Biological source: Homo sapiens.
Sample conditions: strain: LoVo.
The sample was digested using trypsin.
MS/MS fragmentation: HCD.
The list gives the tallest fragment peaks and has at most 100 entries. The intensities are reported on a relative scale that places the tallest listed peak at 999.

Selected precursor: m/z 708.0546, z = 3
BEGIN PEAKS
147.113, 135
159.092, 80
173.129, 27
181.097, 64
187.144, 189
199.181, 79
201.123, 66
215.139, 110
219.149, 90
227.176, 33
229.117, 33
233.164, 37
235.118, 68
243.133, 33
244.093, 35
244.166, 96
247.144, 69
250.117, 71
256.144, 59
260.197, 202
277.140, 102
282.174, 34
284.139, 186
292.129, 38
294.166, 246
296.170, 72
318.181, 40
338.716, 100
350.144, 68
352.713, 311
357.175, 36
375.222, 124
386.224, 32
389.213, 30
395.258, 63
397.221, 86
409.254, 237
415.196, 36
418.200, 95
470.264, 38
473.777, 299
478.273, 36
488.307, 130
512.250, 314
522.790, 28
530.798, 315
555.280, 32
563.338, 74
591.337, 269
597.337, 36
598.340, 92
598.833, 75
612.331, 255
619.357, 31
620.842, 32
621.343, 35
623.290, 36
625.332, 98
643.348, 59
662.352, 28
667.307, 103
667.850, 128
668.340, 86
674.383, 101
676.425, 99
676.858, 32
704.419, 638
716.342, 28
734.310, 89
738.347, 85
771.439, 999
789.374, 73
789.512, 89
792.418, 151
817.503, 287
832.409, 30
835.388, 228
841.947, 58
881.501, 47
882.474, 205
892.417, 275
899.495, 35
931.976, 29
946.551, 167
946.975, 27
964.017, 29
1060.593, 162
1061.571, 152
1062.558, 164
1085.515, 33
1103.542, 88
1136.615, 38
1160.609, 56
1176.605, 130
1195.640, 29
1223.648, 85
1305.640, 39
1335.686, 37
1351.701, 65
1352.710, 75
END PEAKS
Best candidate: HRPSLLLENYQPWLDLK
Confidence: 0.99
Modified residues: none
Theoretical neutral mass: 2121.1371 Da
Mass error: +2.3 ppm
Intensity explained: 71%
Protein: Sorting nexin-14 (SNX14, Q9Y5W7)
Position in protein: 112-128
Organism: Homo sapiens
Neutral mass: 2121.142 Da
Residues the ladder does not order: H1-R2, P3-L5
Peaks accounted for:
- 771.44: y6+
- 704.42: b6+
- 530.80: b9++
- 512.25: int(PWLD)
- 352.71: b6++
- 473.78: b8++
- 817.50: b7+
- 591.34: b5+
- 612.33: b10++
- 294.17: b2+
- 409.25: b7++
- 882.47: y7-NH3+
- 260.20: y2+
- 284.14: int(PW)
- 946.55: b8+
- 1062.56: y8+
- 1060.59: b9+
- 1061.57: p++
- 147.11: y1+
- 1176.61: y9+
- 488.31: y4+
- 667.85: b11-NH3++
- 375.22: y3+
- 215.14: int(LE-CO)
- 277.14: b2-NH3+
- 674.38: y5+
- 676.43: a6+
- 625.33: int(PWLDL)
- 789.51: a7+
- 397.22: int(PWL)
- 1223.65: b10+
- 159.09: immonium W
- 199.18: int(LL-CO)
- 1352.71: b11+ isotope
- 563.34: a5+
- 296.17: b5++
- 201.12: int(SL)
- 1351.70: b11+
- 256.14: int(PW-CO)
- 1305.64: y10+
- 292.13: int(YQ)
- 470.26: int(LLEN)
- 415.20: int(WLD)
- 357.18: int(LEN)
- 899.50: y7+
- 244.09: int(EN)
- 229.12: int(LD)
- 227.18: int(LL)
- 243.13: int(LE)
- 386.22: y6++
- 931.98: b15++
- 173.13: int(SL-CO)